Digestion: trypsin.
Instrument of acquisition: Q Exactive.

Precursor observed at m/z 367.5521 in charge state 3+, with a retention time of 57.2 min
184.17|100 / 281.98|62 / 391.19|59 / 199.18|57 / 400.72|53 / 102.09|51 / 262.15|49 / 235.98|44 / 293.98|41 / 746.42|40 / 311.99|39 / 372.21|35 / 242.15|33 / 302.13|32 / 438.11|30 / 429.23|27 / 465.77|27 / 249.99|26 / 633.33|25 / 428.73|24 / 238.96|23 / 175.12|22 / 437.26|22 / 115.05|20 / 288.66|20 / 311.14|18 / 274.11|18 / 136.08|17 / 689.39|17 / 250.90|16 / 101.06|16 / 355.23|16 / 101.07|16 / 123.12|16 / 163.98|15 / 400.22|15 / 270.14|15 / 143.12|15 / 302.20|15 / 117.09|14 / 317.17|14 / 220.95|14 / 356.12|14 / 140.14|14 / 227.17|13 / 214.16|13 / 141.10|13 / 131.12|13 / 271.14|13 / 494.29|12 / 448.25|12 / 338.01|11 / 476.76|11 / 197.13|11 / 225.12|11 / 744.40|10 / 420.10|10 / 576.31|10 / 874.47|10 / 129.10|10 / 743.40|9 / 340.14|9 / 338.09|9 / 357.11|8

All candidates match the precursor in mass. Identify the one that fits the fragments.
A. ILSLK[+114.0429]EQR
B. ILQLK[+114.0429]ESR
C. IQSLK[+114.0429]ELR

B
Match counts for b and y ions: 4 for A, 10 for B and 3 for C.

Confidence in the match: 0.99
Ion assignments: 391.19 -> y3 | 199.18 -> a2 | 262.15 -> y2 | 746.42 -> y5 | 633.33 -> y4 | 428.73 -> y6-18^2 | 175.12 -> y1 | 355.23 -> b3 | 101.07 -> imm Q | 317.17 -> y4^2 | 227.17 -> b2 | 494.29 -> y7^2 | 874.47 -> y6